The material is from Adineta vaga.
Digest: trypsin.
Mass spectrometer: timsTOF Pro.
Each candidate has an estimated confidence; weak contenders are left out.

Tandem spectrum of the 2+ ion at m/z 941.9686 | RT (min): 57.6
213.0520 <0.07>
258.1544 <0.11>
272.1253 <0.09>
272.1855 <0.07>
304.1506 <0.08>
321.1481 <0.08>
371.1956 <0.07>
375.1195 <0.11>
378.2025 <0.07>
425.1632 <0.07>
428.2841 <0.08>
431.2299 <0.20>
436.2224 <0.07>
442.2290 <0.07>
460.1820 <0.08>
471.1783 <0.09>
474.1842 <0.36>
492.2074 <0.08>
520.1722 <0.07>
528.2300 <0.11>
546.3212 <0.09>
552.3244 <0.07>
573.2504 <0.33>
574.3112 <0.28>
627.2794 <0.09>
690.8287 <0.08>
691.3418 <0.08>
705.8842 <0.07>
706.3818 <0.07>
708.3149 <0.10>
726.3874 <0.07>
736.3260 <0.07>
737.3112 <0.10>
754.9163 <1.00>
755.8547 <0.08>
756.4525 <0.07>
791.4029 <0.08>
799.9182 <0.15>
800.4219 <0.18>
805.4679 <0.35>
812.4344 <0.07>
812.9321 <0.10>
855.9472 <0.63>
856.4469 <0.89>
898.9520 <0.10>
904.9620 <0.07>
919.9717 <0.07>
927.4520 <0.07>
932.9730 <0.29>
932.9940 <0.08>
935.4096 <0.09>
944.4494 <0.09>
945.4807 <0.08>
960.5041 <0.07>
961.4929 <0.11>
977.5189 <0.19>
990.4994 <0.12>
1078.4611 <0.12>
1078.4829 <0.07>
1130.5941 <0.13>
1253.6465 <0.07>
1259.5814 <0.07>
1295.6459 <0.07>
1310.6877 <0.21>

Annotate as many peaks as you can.
y6 805.4679; y8 977.5189; y10++ 574.3112; y11 1310.6877; y13++ 754.9163; y14++ 812.4344; y15++ 855.9472; b4 375.1195; b5 474.1842; b6 573.2504; b7 736.3260; b11 1078.4611; y8-NH3 960.5041; y10-NH3 1130.5941; y16-NH3++ 904.9620; parent-H2O++ 932.9730; TIY internal 378.2025; y14++ M+1 812.9321; y15++ M+1 856.4469

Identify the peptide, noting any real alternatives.
GDSDVVYGLGDTIYRPR
Match confidence: 99%